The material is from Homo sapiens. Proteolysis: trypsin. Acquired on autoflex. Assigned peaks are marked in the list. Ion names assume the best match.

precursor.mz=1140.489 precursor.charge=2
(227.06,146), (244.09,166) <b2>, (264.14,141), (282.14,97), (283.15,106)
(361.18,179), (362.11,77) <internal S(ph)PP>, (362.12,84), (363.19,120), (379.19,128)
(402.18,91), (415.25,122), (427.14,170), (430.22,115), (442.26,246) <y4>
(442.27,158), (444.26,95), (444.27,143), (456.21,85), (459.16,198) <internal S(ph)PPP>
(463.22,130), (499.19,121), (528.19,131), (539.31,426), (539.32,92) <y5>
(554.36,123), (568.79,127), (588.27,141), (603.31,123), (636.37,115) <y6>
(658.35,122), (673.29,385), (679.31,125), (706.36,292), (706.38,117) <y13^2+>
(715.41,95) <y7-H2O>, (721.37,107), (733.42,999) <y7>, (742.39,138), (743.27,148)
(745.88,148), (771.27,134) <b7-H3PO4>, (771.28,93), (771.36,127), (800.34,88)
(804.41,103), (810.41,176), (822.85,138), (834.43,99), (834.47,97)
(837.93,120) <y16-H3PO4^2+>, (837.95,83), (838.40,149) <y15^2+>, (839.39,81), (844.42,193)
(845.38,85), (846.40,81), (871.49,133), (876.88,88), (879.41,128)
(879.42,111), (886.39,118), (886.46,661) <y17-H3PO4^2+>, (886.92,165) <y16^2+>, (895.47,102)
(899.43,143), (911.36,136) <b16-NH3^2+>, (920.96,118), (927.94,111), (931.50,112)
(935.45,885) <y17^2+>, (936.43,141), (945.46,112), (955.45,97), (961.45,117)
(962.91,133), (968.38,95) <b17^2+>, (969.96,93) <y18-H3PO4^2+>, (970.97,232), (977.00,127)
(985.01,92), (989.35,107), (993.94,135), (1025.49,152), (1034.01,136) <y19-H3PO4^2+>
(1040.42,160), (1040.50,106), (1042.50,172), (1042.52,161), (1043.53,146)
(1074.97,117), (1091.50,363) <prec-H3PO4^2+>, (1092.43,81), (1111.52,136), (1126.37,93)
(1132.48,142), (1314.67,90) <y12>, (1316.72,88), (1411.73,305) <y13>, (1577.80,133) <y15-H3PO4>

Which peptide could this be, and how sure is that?
DQS(ph)PPPS(ph)PPPSYHPPPPPTK [firm, 99%]

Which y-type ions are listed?
y4, y5, y6, y7, y12, y13, y15, y16 and y17.